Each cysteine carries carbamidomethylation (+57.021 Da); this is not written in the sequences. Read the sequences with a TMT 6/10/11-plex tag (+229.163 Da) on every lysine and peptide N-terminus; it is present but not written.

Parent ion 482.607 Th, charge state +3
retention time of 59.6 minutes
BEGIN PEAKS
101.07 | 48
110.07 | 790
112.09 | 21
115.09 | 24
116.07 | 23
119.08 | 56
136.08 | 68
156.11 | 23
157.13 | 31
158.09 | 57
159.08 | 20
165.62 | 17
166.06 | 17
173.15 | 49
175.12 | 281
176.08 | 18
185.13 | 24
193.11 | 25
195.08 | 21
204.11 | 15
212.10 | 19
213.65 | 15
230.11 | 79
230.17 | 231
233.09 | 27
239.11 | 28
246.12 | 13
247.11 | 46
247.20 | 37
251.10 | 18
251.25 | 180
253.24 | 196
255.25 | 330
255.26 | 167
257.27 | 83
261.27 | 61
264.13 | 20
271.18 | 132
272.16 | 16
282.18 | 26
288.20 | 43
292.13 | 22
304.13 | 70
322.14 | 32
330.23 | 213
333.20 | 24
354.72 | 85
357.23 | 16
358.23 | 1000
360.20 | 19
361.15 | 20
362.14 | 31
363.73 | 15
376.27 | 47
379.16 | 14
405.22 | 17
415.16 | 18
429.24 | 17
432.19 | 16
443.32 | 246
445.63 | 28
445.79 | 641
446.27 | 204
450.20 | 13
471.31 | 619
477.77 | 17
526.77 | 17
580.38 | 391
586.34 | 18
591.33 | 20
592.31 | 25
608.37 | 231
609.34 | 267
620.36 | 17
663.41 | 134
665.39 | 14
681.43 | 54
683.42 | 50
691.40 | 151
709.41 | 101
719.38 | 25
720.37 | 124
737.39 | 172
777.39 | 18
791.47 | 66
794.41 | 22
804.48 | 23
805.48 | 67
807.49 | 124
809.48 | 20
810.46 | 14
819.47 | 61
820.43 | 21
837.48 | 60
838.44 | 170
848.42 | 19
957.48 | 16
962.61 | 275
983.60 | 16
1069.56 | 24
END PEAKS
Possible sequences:
- QIHTQYSALR, almost certain, 99%
PTMs: only the fixed ones
Elemental formula: C61[13C]4H105N18[15N]O18
Calculated mass: 1444.7990 Da
Explained intensity: 66%
Cleavages seen: 8 of 9
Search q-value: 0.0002
Precursor neutral mass: 1444.799 Da
Annotation: Imm-Q (101.07) | Imm-H (110.07) | Imm-R-NH3 (112.09) | Imm-Y (136.08) | int. AL-CO (157.13) | y1-NH3 (158.09) | int. SA (159.08) | y1 (175.12) | int. AL (185.13) | int. TQ-H2O (212.10) | int. TQ (230.11) | cleaved tag (230.17) | int. YS-H2O (233.09) | int. HT (239.11) | int. YS (251.10) | int. QY-CO (264.13) | y2-NH3 (271.18) | int. SAL (272.16) | y2 (288.20) | int. QY (292.13) | int. YSA-H2O (304.13) | int. YSA (322.14) | a1 (330.23) | b1 (358.23) | y6-H2O^2+ (360.20) | int. QYS-H2O (361.15) | int. QYS (379.16) | y4-NH3 (429.24) | a2 (443.32) | y4 (446.27) | int. QYSA (450.20) | b2 (471.31) | a3 (580.38) | y5-H2O (591.33) | y5-NH3 (592.31) | b3 (608.37) | y5 (609.34) | a4 (681.43) | b4-H2O (691.40) | b4 (709.41) | y6-H2O (719.38) | y6-NH3 (720.37) | y6 (737.39) | a5 (809.48) | b5-H2O (819.47) | y7-H2O (820.43) | b5 (837.48) | y7 (838.44) | b7-H2O (1069.56)

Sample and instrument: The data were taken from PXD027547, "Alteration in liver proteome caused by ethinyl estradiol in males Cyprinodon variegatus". Source organism: Cyprinodon variegatus. Sample details: run type: fraction series; material: liver; sex: male; TMT mix: 5 ethinyl estradiol 100 ng/L pools and 5 solvent control (DMSO) pools; time: 7 days exposure. The proteins had been digested by trypsin. The experiment used LTQ Orbitrap Elite as its mass spectrometer.